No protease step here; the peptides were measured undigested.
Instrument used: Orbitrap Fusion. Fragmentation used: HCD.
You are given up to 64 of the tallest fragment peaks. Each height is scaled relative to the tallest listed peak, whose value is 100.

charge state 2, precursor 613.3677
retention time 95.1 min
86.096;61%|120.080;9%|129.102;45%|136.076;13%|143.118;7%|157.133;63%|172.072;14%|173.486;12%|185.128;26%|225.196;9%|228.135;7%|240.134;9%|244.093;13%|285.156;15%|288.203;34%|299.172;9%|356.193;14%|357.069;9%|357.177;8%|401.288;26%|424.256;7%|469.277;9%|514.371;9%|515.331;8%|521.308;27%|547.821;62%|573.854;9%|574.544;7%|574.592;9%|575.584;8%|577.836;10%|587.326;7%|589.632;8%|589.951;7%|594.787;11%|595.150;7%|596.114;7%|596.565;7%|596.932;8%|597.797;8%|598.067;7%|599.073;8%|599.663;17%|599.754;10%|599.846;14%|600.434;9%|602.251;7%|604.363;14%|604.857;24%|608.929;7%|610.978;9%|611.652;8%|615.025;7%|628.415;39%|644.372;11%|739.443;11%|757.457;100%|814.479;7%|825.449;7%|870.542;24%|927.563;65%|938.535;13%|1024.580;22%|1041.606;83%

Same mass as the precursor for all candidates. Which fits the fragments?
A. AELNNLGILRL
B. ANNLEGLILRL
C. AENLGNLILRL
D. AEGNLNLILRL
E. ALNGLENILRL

E fits best. Matched b and y ions: 6 for A, 6 for B, 6 for C, 6 for D and 16 for E.

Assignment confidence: 99%
What each peak is:
ion	m/z
imm L/I	86.096
a2+	157.133
int. NG	172.072
b2+	185.128
int. LN	228.135
int. EN	244.093
int. LNG	285.156
y2+	288.203
b3+	299.172
b4+	356.193
int. LEN	357.177
y3+	401.288
b5+	469.277
y4+	514.371
y9++	521.308
b10++	547.821
p-H2O++	604.363
p-NH3++	604.857
y5+	628.415
y6-H2O+	739.443
y6+	757.457
b8+	825.449
y7+	870.542
y8+	927.563
b9+	938.535
y9-NH3+	1024.580
y9+	1041.606